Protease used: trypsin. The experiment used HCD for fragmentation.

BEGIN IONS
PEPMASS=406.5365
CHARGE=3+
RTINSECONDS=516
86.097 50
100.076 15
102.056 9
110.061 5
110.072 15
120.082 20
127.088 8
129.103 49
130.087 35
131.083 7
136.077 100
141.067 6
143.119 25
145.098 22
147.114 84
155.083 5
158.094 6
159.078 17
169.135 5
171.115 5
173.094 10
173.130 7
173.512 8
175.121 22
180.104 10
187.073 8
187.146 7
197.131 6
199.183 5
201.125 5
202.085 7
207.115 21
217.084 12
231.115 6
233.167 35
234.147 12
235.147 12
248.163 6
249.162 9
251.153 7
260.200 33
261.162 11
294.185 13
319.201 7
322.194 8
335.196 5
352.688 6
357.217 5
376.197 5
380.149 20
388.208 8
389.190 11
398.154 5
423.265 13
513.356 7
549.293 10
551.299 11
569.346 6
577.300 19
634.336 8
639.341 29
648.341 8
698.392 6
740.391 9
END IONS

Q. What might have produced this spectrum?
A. TGETMEHIATK [99%]

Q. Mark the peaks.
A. {"86.097": "L/I immonium", "102.056": "E immonium", "110.072": "H immonium", "129.103": "y1-H2O", "130.087": "y1-NH3", "131.083": "a2", "141.067": "b2-H2O", "147.114": "y1", "159.078": "b2", "248.163": "y2", "319.201": "y3", "398.154": "MEH internal", "569.346": "y5", "698.392": "y6"}